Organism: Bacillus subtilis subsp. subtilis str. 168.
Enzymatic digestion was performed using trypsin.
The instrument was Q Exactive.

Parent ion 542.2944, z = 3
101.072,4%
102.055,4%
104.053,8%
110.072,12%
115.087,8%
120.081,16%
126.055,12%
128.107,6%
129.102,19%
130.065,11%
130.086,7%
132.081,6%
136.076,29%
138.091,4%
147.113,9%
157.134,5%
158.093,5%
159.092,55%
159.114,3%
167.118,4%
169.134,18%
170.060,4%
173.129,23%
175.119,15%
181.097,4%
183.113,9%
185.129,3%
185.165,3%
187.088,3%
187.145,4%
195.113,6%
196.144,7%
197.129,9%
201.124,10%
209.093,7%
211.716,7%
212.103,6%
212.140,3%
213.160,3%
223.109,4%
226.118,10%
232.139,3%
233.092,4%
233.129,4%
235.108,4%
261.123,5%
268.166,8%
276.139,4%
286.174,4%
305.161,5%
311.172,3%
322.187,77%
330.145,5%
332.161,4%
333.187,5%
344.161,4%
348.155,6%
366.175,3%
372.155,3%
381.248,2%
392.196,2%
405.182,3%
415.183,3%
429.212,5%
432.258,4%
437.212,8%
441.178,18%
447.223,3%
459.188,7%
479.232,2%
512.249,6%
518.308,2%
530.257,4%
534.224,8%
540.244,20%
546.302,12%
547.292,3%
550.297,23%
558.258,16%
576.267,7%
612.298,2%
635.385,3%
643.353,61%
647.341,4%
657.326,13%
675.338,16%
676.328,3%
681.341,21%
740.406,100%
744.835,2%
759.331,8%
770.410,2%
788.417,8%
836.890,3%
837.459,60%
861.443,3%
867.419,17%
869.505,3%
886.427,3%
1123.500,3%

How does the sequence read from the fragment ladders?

The neutral mass of the precursor (m/z 542.2944, 3+) is 1623.861 Da.

With water plus a proton (19.018) as the starting point, the y ladder from the C-terminus reads:
y1 175.119: +156.101 = R
y2 232.139: +57.020 = G
y3 333.187: +101.048 = T
y4 432.258: +99.071 = V
y5 546.302: +114.044 = N
y6 643.353: +97.051 = P
y7 740.406: +97.053 = P
y8 837.459: +97.053 = P
Step from the final y ion to the whole peptide (MH+): 787.41 = residues not identified by this step

The b-ion series, read from the N-terminus, with a start of 1.007 (one proton):
b? 576.267: +575.260 = residues not identified by this step
b? 675.338: +99.071 = V
b? 788.417: +113.079 = L/I

What the steps support is [575.260]VLPPPNVTGR; they leave the rest open. Mass does not tell L from I, so L stands for either.

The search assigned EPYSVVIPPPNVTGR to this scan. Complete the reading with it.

EPYSV weighs 575.259, for the gap of 575.260.
Total: 1623.862 Da calculated, 1623.861 Da from the precursor.

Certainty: firm
Ions assigned: y1 (175.119), y2 (232.139), y3 (333.187), y4 (432.258), y5 (546.302), y6 (643.353), y7 (740.406), y8 (837.459), b5 (576.267), b6 (675.338), b7 (788.417), y1-NH3 (158.093), b2-H2O (209.093), b3-H2O (372.155), b4-H2O (459.188), b5-H2O (558.258), b6-H2O (657.326), b7-H2O (770.410), a1 (102.055), a6 (647.341), internal SVV-H2O (268.166), internal SVV (286.174), internal PNV (311.172), internal PYS-H2O (330.145), internal PYS (348.155), internal PYSV (447.223), immonium Y (136.076)